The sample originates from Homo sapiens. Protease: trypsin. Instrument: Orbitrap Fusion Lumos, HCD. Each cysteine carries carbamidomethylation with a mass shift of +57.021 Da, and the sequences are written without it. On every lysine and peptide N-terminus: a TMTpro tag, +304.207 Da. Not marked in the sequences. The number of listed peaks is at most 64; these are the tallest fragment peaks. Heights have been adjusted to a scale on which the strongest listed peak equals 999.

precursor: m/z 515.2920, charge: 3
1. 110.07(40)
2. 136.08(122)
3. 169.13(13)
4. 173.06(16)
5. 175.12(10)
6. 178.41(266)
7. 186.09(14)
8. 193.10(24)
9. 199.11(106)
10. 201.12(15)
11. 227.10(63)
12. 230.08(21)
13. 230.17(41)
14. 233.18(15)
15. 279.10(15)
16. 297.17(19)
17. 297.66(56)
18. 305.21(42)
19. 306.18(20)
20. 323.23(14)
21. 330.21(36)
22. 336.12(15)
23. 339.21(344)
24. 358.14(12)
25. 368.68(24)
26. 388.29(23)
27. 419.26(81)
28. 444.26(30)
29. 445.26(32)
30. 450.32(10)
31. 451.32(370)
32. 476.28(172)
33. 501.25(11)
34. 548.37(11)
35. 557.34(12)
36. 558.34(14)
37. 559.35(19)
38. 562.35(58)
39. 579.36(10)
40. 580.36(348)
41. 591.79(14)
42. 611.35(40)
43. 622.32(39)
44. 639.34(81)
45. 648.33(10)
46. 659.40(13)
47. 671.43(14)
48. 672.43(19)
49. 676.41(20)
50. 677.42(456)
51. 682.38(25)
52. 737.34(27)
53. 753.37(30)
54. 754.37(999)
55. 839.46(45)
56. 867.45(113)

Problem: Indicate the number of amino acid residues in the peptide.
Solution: It has 8 residues.

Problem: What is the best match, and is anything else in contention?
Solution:
  NGYDLPEK: 0.99

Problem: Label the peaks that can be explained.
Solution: {"136.08": "Imm-Y", "199.11": "int(PE-CO)", "227.10": "int(PE)", "279.10": "int(YD)", "305.21": "tag ion", "330.21": "y3-H2O^2", "336.12": "int(GYD)", "339.21": "y3^2", "419.26": "b1", "451.32": "y1", "476.28": "b2", "562.35": "y2-H2O", "580.36": "y2", "611.35": "a3", "622.32": "b3-NH3", "639.34": "b3", "659.40": "y3-H2O", "677.42": "y3", "737.34": "b4-NH3", "754.37": "b4", "839.46": "a5", "867.45": "b5"}

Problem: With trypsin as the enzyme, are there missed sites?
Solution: No.